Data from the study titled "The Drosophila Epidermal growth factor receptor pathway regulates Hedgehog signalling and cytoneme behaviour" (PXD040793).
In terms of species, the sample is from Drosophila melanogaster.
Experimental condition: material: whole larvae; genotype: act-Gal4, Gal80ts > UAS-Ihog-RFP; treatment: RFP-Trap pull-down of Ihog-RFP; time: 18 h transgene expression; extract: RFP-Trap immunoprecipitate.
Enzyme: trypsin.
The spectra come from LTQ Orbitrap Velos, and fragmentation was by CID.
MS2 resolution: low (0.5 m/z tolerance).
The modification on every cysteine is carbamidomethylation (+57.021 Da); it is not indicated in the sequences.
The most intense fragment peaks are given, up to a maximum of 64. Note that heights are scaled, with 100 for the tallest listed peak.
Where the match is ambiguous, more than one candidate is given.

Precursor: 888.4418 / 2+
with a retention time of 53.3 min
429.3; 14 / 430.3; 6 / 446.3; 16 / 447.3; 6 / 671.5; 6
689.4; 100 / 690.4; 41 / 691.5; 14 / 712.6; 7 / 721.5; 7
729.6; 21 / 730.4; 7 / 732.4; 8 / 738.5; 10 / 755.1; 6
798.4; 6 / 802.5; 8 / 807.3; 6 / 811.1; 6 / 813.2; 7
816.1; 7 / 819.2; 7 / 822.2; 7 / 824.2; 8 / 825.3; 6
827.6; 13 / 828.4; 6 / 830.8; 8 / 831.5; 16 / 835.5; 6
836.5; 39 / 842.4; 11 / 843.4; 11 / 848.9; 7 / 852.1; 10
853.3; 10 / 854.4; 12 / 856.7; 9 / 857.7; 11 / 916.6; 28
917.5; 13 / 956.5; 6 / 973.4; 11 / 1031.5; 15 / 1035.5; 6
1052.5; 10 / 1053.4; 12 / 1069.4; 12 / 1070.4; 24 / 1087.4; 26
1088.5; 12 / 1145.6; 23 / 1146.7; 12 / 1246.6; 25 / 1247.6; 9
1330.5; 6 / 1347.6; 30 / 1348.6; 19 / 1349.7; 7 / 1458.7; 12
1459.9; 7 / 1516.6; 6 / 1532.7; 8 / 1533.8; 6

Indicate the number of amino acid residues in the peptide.
The peptide is 15 residues long.

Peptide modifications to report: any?
Negative.

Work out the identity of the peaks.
{"y4+": 429.3, "y6+ +PY": 689.4, "y7+ +I": 802.5, "y8+ +N": 916.6, "y9+ +D": 1031.5, "y10+ +N": 1145.6, "y11+ +T": 1246.6, "y13++ +QT": 738.5, "y14++ +W": 831.5, "b9+": 1087.4, "b11+ +PY": 1347.6, "b13+ +GK": 1532.7, "y6-H2O+": 671.5, "y13-NH3+": 1458.7, "b9-H2O+": 1069.4, "b9-NH3+": 1070.4, "b11-NH3+": 1330.5, "y6+ isotope": 690.4, "y8+ isotope": 917.5, "b9+ isotope": 1088.5, "y10+ isotope": 1146.7, "y11+ isotope": 1247.6, "b11+ isotope": 1348.6, "y13-NH3+ isotope": 1459.9, "b13+ isotope": 1533.8}

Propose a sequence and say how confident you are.
NWQTTNDNIPYGKPK (0.99)

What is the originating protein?
Interference hedgehog (ihog, Q9VM64), residues 510 to 524.

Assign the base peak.
The peak at m/z 689.4 is assigned to y6+, which represents the last 6 residues (PYGKPK), charge 1+.